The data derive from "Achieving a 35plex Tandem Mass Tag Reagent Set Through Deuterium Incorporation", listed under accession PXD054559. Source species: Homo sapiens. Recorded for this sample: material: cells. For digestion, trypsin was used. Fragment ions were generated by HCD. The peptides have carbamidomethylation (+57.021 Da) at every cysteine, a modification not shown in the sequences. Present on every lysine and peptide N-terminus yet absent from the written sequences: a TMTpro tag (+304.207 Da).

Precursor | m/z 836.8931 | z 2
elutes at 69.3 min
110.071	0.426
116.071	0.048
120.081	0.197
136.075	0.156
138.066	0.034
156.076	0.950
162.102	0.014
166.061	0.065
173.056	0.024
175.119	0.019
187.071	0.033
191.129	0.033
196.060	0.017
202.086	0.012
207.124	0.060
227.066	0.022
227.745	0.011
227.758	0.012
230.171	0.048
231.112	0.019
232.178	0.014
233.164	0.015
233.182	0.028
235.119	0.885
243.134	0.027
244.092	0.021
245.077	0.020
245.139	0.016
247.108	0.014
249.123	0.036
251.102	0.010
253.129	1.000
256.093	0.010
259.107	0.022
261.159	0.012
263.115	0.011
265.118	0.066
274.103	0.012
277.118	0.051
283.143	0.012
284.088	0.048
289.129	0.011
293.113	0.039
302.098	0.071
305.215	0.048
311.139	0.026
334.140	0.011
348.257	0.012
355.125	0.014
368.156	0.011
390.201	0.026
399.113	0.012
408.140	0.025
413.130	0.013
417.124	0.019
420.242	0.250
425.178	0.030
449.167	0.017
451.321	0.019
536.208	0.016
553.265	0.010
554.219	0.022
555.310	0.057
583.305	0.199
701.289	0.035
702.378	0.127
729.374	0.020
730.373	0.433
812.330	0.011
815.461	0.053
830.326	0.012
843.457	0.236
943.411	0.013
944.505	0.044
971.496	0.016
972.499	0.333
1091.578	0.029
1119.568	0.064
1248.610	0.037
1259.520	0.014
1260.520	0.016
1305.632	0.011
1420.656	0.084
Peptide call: DYFLEFEGDPH
ID confidence: 0.99
Elemental formula: C72[13C]7H106N14[15N]2O24
Error: -1.5 ppm
Backbone bonds with an ion: 10 of 10
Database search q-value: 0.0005
Source protein: Guanine nucleotide-binding protein subunit alpha-13 (GNA13, Q14344)
Protein positions: 307-317
Organism: Homo sapiens
Termini: one end was not made by the enzyme
Order not fixed by the main ion series: none
Ion assignments:
mz,ion
110.071,H immonium
120.081,F immonium
136.075,Y immonium
138.066,y1-H2O
156.076,y1
173.056,int(GD)
187.071,int(EG)
233.164,int(FL-CO)
235.119,y2-H2O
243.134,int(LE)
249.123,int(EF-CO)
253.129,y2
259.107,int(EF-H2O)
261.159,int(FL)
277.118,int(EF)
283.143,int(YF-CO)
284.088,int(EGD-H2O)
302.098,int(EGD)
305.215,tag ion
311.139,int(YF)
334.140,int(FEG)
368.156,y3
390.201,int(FLE)
420.242,b1
425.178,y4
449.167,int(FEGD)
536.208,y5-H2O
553.265,int(YFLE)
554.219,y5
555.310,a2
583.305,b2
701.289,y6
702.378,a3
730.373,b3
815.461,a4
830.326,y7
843.457,b4
943.411,y8
944.505,a5
972.499,b5
1091.578,a6
1119.568,b6
1248.610,b7
1305.632,b8
1420.656,b9